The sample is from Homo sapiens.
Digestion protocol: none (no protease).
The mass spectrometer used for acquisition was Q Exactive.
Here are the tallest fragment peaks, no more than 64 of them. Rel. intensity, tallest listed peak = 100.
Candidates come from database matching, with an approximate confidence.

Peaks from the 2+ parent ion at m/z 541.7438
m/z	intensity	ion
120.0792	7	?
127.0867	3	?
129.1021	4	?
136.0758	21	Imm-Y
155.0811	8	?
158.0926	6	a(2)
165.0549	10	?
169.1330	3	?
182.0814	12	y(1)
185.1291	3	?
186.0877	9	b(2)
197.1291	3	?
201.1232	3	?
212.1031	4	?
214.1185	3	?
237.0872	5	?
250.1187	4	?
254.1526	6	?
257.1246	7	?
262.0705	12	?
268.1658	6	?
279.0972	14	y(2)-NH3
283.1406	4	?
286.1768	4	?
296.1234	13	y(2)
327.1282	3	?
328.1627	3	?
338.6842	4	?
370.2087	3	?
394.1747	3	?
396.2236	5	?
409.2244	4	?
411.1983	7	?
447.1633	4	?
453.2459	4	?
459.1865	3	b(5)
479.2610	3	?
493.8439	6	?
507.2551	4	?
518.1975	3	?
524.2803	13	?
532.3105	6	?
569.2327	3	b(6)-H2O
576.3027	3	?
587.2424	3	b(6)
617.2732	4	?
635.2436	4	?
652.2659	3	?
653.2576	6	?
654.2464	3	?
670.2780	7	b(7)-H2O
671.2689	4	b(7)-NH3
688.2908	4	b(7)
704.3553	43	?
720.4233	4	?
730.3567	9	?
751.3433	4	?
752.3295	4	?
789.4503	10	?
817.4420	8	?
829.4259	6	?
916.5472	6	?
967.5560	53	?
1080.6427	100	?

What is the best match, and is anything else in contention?
#1 NADGTQTVNY - high, 99%

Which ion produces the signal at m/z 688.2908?
It is b(7) at m/z 688.2908: the first 7 residues (NADGTQT), charge 1+.

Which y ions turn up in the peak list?
y1 and y2.

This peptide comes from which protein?
Filamin-A (FLNA, P21333), residues 1502 to 1511.

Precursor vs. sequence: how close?
Error +5.0 ppm vs. calculated m/z 541.7411.